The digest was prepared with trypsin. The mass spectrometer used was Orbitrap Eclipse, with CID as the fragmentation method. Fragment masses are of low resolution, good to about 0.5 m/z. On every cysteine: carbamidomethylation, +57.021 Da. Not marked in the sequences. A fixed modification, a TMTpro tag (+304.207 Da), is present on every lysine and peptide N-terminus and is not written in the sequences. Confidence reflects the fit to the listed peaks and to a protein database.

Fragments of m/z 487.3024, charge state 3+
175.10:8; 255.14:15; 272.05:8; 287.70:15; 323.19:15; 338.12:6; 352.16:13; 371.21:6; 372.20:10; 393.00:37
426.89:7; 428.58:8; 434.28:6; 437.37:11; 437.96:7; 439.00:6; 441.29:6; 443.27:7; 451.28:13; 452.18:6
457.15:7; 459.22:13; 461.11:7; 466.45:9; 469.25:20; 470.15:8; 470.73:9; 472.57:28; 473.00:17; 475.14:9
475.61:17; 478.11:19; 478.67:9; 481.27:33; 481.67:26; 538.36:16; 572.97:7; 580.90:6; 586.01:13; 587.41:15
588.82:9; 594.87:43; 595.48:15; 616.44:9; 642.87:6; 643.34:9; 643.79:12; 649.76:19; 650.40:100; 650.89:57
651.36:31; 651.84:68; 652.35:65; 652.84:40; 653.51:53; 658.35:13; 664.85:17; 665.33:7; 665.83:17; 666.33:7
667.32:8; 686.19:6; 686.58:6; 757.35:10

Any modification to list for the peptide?
No, there is none to report.

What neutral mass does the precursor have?
1458.885 Da, found by subtracting 1.00728 from the m/z and multiplying the difference by 3.

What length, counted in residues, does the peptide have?
Peptide length = 10 residues.

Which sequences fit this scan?
1) LREVATTLPR: 0.98

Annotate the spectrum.
175.10 y1
255.14 y2-NH3
272.05 y2
287.70 b2 2+
437.37 b5 2+
469.25 y4-NH3
470.15 y4-NH3 isotope
481.27 precursor-H2O 3+
538.36 b7 2+
586.01 b8-H2O 2+
587.41 y5
594.87 b8 2+
643.34 b9 2+
658.35 y6
757.35 y7